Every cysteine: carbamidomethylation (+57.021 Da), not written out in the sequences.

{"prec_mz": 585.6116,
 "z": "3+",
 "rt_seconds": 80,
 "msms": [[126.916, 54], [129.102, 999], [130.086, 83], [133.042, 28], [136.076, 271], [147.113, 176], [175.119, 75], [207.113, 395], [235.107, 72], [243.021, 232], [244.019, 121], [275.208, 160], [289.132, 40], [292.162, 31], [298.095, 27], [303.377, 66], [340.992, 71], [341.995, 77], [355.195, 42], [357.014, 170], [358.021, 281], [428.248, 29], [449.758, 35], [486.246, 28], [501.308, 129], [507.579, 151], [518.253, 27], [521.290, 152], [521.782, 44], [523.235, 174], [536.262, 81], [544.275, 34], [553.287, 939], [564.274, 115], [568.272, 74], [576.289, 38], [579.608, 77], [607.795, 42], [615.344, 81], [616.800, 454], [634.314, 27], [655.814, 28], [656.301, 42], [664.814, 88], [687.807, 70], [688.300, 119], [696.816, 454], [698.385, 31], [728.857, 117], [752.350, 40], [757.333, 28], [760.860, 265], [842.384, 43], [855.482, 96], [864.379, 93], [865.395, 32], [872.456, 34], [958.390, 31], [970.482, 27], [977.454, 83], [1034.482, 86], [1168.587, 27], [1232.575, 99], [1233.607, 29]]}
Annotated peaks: y1 147.113 | y2 275.208 | y4 501.308 | y5 615.344 | y8 977.454 | y9 1034.482 | y10++ 568.272 | y11 1232.575 | y11++ 616.800 | y12++ 696.816 | y13++ 760.860 | y13+++ 507.579 | y14++ 842.384 | b2 235.107 | b4 523.235 | b8 865.395 | y1-H2O 129.102 | y1-NH3 130.086 | y6-CH4SO 698.385 | y11-CH4SO 1168.587 | y11-H2O++ 607.795 | y12-CH4SO++ 664.814 | y12-H2O++ 687.807 | y12-NH3++ 688.300 | y13-CH4SO++ 728.857 | y13-NH3++ 752.350 | a2 207.113 | precursor-CH4SO+++ 564.274 | precursor-H2O+++ 579.608 | internal-KC 289.132 | internal-YK 292.162 | internal-PEK 355.195 | C(cam) immonium 133.042 | Y immonium 136.076
Putative peptide: AYKCPTGSQM(ox)NPEKK
ID confidence: 0.99
Precursor mass error: +0.1 ppm
Share of listed intensity explained: 63%
Cleavages seen: 12 of 14
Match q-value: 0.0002
Neutral mass: 1753.813 Da
Order taken from the database: Q9-M10, P12-E13

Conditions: The proteins were cleaved with trypsin. For these spectra the fragmentation method was HCD.